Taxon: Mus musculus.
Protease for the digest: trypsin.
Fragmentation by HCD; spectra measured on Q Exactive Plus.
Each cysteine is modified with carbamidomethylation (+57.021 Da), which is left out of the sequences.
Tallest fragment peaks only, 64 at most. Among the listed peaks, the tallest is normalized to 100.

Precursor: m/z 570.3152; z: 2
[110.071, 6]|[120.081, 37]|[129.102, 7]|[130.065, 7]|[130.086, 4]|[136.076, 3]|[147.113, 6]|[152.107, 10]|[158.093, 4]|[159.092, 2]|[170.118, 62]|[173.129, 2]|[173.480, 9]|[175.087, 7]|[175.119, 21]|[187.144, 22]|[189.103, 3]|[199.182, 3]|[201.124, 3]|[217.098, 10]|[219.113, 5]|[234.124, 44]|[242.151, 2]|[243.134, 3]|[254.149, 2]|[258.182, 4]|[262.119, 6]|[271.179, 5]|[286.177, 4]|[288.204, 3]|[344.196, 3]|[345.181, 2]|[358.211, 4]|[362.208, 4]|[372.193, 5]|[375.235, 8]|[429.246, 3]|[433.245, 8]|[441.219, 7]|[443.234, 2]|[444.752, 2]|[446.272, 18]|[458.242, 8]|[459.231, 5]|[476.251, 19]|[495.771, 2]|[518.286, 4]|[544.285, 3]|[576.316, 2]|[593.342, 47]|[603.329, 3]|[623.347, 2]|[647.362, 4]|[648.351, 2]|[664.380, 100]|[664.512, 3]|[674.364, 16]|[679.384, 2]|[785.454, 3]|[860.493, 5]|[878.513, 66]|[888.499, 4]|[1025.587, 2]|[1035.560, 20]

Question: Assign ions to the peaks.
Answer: 120.081 [F immonium], 158.093 [y1-NH3], 173.129 [SL-CO internal], 175.119 [y1], 201.124 [SL internal], 219.113 [AF internal], 234.124 [a2], 258.182 [K(hib)A-CO internal], 262.119 [b2], 271.179 [y2-NH3], 286.177 [K(hib)A internal], 288.204 [y2], 358.211 [y3-NH3], 362.208 [FK(hib) internal], 375.235 [y3], 429.246 [y4-NH3], 433.245 [FK(hib)A internal], 446.272 [y4], 458.242 [b3-H2O], 476.251 [b3], 576.316 [y5-NH3], 593.342 [y5], 664.380 [y6], 860.493 [y7-H2O], 878.513 [y7], 1025.587 [y8]

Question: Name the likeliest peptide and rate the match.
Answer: NFK(hib)AFASLR
Probability correct: 90%